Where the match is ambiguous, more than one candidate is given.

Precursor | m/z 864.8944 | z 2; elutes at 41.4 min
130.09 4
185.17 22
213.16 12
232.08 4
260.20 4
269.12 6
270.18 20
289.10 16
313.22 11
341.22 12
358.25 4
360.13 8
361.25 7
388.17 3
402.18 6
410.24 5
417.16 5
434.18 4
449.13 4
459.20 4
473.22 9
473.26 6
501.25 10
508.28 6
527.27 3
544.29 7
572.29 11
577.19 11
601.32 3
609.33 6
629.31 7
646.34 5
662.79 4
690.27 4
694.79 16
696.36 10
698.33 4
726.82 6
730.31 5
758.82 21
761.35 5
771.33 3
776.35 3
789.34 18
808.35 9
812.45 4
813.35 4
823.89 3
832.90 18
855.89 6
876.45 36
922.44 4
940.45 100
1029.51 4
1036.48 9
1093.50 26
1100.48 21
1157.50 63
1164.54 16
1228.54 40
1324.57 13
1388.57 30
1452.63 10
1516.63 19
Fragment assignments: 940.45 y8+; 1157.50 y10+; 1228.54 y11+; 876.45 y8-CH4SO+; 1388.57 y12+; 1093.50 y10-CH4SO+; 185.17 a2+; 758.82 y14++; 1100.48 y9+; 270.18 b3+; 1516.63 y14+; 832.90 parent-CH4SO++; 789.34 b8+; 694.79 y12++; 1164.54 y11-CH4SO+; 289.10 GAC[+57.0215] internal; 1324.57 y12-CH4SO+; 341.22 b4+; 213.16 b2+; 313.22 a4+; 572.29 b6+; 501.25 b5+; 1452.63 y14-CH4SO+; 696.36 y6+; 1036.48 y9-CH4SO+; 808.35 y15++; 360.13 GAC[+57.0215]A internal; 544.29 a6+; 629.31 b7+; 361.25 y3+; 855.89 parent-H2O++; 726.82 y14-CH4SO++; 508.28 y4+; 473.26 a5+; 609.33 y5+; 761.35 a8+; 730.31 y13++; 449.13 C[+57.0215]AGC[+57.0215] internal; 130.09 y1-NH3+; 232.08 AC[+57.0215] internal; 662.79 y12-CH4SO++; 922.44 y8-H2O+; 260.20 y2+; 771.33 b8-H2O+; 388.17 VGAC[+57.0215] internal; 776.35 y15-CH4SO++; 601.32 a7+
Proposed sequence: LVGAC[+57.0215]AGC[+57.0215]PM[+15.9949]STM[+15.9949]TLK
Match probability: 0.99
PTMs: carbamidomethylation on C5, carbamidomethylation on C8, oxidation on M10 and oxidation on M13; Molecular formula: C69H121N19O24S4; Explained intensity: 89%; Cleavages seen: 13 of 15; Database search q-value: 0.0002; Species: Dehalococcoides mccartyi; Neutral mass: 1727.774 Da; Residues the ladder does not order: P9-M10, L15-K16

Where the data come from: Sample: Dehalococcoides mccartyi CBDB1. Experimental condition: strain: CBDB1; material: cells; medium: carbonate-buffered synthetic medium with acetate, hydrogen and 1,2,3-trichlorobenzene. The proteins had been digested by trypsin.